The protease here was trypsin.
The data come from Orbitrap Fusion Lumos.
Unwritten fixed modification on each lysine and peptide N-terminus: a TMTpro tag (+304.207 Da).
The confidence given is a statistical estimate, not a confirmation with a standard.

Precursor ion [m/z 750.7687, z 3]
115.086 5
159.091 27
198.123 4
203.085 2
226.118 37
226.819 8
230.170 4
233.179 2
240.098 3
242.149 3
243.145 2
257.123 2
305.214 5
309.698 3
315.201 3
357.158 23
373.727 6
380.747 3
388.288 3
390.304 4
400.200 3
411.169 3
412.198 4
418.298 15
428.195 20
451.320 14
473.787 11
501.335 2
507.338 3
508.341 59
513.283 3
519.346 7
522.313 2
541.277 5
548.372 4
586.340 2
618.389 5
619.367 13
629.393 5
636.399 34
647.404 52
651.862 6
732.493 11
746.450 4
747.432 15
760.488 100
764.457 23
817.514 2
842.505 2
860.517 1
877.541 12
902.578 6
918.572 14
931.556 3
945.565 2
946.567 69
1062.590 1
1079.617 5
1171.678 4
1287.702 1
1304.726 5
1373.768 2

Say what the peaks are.
y1 451.32
y2 508.34
y3 636.40
y4 764.46
y5 877.54
y7 1079.62
y9 1304.73
b1 418.30
b2 519.35
b3 647.40
b4 760.49
b5 946.57
b7 1171.68
b9 1373.77
y3-H2O 618.39
y3-NH3 619.37
y4-H2O 746.45
y4-NH3 747.43
y5-NH3 860.52
y6-NH3 931.56
y7-NH3 1062.59
y9-NH3 1287.70
b2-H2O 501.34
b3-H2O 629.39
a1 390.30
a4 732.49
a5 918.57
internal PQ-CO 198.12
internal MA 203.09
internal PQ 226.12
internal QI 242.15
internal QQ 257.12
internal PQM 357.16
internal WPQ 412.20
internal PQMA 428.20
internal PQMAL 541.28
imm. W 159.09
tag ion 305.21

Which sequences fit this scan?
ITQIWPQMALQQGK 99%